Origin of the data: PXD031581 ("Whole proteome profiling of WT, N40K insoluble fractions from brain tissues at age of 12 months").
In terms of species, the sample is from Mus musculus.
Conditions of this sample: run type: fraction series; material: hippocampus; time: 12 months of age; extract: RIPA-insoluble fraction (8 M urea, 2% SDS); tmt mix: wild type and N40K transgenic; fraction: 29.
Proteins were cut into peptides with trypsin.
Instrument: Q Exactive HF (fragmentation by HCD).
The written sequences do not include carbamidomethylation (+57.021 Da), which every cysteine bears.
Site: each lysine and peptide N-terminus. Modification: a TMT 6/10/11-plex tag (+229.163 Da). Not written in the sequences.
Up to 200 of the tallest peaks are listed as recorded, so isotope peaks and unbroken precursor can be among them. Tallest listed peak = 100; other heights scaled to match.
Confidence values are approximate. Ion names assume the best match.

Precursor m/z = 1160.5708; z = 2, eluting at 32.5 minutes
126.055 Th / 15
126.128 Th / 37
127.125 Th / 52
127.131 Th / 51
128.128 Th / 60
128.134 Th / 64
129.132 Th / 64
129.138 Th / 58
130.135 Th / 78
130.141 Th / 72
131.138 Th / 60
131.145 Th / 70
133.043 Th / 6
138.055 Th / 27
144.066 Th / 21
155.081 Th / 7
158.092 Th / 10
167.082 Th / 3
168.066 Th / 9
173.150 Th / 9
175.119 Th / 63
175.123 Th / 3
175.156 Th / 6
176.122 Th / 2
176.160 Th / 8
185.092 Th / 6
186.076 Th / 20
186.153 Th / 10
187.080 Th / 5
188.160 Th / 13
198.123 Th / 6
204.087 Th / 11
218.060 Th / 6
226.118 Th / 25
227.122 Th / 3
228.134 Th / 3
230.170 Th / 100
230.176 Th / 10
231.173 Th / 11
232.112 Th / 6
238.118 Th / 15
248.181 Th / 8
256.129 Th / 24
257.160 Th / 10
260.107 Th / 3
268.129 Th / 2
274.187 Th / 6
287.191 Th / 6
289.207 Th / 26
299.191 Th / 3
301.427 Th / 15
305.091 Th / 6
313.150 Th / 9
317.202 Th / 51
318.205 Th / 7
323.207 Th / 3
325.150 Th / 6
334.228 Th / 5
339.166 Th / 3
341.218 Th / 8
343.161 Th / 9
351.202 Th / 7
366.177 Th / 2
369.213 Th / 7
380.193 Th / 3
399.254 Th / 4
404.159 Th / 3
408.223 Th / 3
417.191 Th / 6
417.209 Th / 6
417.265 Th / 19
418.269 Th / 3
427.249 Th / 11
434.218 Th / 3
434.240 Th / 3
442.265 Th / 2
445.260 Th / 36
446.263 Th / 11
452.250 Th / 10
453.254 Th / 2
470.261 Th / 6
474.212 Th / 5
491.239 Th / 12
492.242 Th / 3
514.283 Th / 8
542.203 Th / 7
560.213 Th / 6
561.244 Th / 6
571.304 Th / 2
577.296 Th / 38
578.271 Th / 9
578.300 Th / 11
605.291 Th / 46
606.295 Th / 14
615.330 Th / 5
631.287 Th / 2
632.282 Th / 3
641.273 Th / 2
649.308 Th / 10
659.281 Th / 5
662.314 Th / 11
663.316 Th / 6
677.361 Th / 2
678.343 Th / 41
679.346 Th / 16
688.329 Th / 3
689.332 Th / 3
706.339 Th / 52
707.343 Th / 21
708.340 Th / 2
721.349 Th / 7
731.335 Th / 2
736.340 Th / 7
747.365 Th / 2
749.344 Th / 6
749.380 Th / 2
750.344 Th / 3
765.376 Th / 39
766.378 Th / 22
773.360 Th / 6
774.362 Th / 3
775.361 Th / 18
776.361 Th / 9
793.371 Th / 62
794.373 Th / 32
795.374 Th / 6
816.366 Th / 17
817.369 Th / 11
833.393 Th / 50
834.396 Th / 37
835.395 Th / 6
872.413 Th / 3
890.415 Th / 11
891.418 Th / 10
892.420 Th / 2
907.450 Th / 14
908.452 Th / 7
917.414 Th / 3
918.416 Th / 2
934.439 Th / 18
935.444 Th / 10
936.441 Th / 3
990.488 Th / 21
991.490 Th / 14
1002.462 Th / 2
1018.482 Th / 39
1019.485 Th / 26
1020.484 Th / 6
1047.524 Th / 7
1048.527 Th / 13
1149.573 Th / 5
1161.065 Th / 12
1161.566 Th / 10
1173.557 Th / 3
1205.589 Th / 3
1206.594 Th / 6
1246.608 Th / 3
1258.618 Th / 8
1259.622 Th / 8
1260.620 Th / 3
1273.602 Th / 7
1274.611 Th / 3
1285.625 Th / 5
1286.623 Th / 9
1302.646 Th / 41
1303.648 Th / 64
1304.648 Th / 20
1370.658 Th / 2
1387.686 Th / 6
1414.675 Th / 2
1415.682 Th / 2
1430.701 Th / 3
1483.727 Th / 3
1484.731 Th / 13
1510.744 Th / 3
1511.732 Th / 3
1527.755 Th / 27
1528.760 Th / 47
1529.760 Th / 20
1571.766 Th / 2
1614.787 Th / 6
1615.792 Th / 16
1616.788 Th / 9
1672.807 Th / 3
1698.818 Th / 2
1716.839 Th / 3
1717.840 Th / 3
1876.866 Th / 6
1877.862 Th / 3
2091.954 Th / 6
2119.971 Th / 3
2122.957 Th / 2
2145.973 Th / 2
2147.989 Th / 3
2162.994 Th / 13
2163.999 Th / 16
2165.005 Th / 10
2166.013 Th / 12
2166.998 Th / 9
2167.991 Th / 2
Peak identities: 175.119 [y1 +R], 274.187 [y2 +V], 434.218 [y3 +C], 491.239 [y4 +G], 578.271 [y5 +S], 649.308 [y6 +A], 736.340 [y7 +S], 833.393 [y8 +P], 934.439 [y9 +T], 1047.524 [y10 +I], 1205.589 [y12 +GT], 1302.646 [y13 +P], 1430.701 [y14 +Q], 1527.755 [y15 +P], 1614.787 [y16 +S], 1002.462 [y19^2+ +QCT], 317.202 [b1 +S], 445.260 [b2 +Q], 605.291 [b3 +C], 706.339 [b4 +T], 793.371 [b5 +S], 890.415 [b6 +P], 1018.482 [b7 +Q], 1273.602 [b10 +PGT], 158.092 [y1-NH3], 257.160 [y2-NH3], 417.191 [y3-NH3], 474.212 [y4-NH3], 561.244 [y5-NH3], 632.282 [y6-NH3], 816.366 [y8-NH3], 917.414 [y9-NH3], 1285.625 [y13-NH3], 1510.744 [y15-NH3], 1698.818 [y17-NH3], 427.249 [b2-H2O], 688.329 [b4-H2O], 775.361 [b5-H2O], 872.413 [b6-H2O], 289.207 [a1], 417.265 [a2], 577.296 [a3], 678.343 [a4], 765.376 [a5], 990.488 [a7], 155.081 [int(PG)], 167.082 [int(SP-H2O)], 185.092 [int(SP)], 198.123 [int(PQ-CO)], 218.060 [int(GC)], 226.118 [int(PQ)], 232.112 [int(CV-CO)], 238.118 [int(PGT-H2O)], 256.129 [int(PGT)], 260.107 [int(CV)], 305.091 [int(SGC)], 313.150 [int(SPQ)], 343.161 [int(PSAS)], 369.213 [int(PGTI)], 380.193 [int(PQPG)], 404.159 [int(SGCV)], 470.261 [int(PGTIT)], 560.213 [int(PSASGC)], 133.043 [imm(C(cam))], 230.170 [intact tag], 126.128 [reporter ion], 127.125 [reporter ion], 127.131 [reporter ion], 128.128 [reporter ion], 128.134 [reporter ion], 129.132 [reporter ion], 129.138 [reporter ion], 130.135 [reporter ion], 130.141 [reporter ion], 131.138 [reporter ion], 131.145 [reporter ion], 176.122 [y1 isotope], 227.122 [int(PQ) isotope], 231.173 [intact tag isotope], 318.205 [b1 isotope], 418.269 [a2 isotope], 446.263 [b2 isotope], 492.242 [y4 isotope], 578.300 [a3 isotope], 606.295 [b3 isotope], 679.346 [a4 isotope], 707.343 [b4 isotope], 708.340 [b4 2nd isotope], 766.378 [a5 isotope], 776.361 [b5-H2O isotope], 794.373 [b5 isotope], 795.374 [b5 2nd isotope], 817.369 [y8-NH3 isotope], 834.396 [y8 isotope], 835.395 [y8 2nd isotope], 891.418 [b6 isotope], 892.420 [b6 2nd isotope], 918.416 [y9-NH3 isotope], 935.444 [y9 isotope], 936.441 [y9 2nd isotope], 991.490 [a7 isotope], 1019.485 [b7 isotope], 1020.484 [b7 2nd isotope], 1274.611 [b10 isotope], 1303.648 [y13 isotope], 1304.648 [y13 2nd isotope], 1528.760 [y15 isotope], 1529.760 [y15 2nd isotope]
Peptide call: SQCTSPQPGTITPSASGCVR
Probability correct: 0.99
Mods: only the fixed ones | Chemical formula: C91[13C]4H159N28[15N]O34S2 | Intensity explained: 78% | Backbone bonds with an ion: 18 of 19